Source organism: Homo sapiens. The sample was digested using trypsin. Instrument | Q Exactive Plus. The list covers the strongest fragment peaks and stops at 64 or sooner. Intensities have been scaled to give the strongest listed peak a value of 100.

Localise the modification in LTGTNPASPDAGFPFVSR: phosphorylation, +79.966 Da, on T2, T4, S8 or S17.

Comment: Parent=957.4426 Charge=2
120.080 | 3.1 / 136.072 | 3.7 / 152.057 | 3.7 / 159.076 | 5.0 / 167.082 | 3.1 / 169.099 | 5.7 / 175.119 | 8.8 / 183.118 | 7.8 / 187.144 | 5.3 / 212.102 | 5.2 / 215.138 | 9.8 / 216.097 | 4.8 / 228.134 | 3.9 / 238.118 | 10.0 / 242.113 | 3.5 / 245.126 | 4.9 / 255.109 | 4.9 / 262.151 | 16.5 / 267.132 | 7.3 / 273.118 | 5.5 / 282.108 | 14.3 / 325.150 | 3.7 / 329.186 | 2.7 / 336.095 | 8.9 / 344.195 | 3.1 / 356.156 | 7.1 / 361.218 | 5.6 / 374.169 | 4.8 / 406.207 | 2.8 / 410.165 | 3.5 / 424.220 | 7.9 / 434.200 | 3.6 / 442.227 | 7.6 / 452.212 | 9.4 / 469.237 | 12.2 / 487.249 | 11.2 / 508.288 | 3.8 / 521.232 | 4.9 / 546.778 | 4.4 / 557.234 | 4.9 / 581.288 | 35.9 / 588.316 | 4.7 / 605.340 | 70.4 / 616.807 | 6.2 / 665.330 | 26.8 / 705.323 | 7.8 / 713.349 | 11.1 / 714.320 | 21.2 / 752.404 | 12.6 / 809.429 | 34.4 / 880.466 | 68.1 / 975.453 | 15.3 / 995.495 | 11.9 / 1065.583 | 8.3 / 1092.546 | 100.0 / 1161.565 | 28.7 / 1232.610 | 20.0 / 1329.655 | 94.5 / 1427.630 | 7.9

The fragment evidence, b5 at 487.249, y13(2+) at 714.320 and y13 at 1427.630, agrees with S8 but not with T4. The observation of b2 at 215.138, b5 at 487.249 and y13(2+) at 714.320 is consistent with S8 and inconsistent with T2. The fragment evidence, y5 at 605.340, y8 at 880.466 and y10 at 1092.546, agrees with S8 but not with S17. Assigned site S8: LTGTNPAS[Phospho]PDAGFPFVSR.

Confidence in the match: 99%
Peaks accounted for: 120.080 (imm. F), 159.076 (int. TG), 169.099 (int. PA), 175.119 (y1), 187.144 (a2), 212.102 (int. NP), 215.138 (b2), 216.097 (int. TN), 245.126 (y2-NH3), 255.109 (int. GTN-H2O), 262.151 (y2), 273.118 (int. GTN), 336.095 (int. PAS[Phospho]), 344.195 (y3-NH3), 361.218 (y3), 374.169 (int. TGTN), 469.237 (b5-H2O), 487.249 (b5), 508.288 (y4), 546.778 (y10(2+)), 581.288 (y11-H3PO4(2+)), 588.316 (y5-NH3), 605.340 (y5), 616.807 (y12-H3PO4(2+)), 665.330 (y13-H3PO4(2+)), 714.320 (y13(2+)), 752.404 (y6), 809.429 (y7), 880.466 (y8), 995.495 (y9), 1092.546 (y10), 1161.565 (y11-H3PO4), 1232.610 (y12-H3PO4), 1329.655 (y13-H3PO4), 1427.630 (y13)